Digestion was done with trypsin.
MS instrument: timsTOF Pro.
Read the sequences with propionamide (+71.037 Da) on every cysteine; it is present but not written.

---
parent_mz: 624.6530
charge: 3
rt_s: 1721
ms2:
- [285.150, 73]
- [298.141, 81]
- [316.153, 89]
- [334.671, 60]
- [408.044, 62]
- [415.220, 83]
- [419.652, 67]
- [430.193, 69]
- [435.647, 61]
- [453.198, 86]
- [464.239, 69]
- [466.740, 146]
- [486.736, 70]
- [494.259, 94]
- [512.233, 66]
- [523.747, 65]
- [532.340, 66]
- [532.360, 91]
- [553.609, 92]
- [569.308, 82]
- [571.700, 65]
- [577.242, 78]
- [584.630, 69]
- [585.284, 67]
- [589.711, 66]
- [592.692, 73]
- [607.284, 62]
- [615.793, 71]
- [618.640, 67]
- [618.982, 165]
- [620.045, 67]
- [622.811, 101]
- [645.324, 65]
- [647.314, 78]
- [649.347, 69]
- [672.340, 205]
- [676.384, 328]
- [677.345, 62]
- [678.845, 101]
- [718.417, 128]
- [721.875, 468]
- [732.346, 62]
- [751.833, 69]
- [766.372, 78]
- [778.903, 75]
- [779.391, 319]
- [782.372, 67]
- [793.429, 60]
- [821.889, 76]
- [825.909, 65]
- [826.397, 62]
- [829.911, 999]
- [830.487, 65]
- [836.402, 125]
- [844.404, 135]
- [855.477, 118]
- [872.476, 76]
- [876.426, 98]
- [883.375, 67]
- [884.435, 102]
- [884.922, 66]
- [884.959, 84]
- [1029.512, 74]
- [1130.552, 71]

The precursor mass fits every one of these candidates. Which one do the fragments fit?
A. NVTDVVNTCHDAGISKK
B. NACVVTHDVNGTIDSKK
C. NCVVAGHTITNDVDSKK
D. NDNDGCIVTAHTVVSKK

Answer: A
Matched b and y ion counts: 11 for A, 0 for B, 0 for C and 0 for D.

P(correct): 99%
Marked peaks:
298.14	b3-17
415.22	int(VTDV)
430.19	b4
512.23	b5-17
532.34	y5
553.61	y15(3+)
618.64	precursor-18(3+)
618.98	precursor-17(3+)
622.81	y11(2+)
672.34	y12(2+)
718.42	y7
721.88	y13(2+)
779.39	y14(2+)
826.40	b8-17
829.91	y15(2+)
855.48	y8
1029.51	y9
1130.55	y10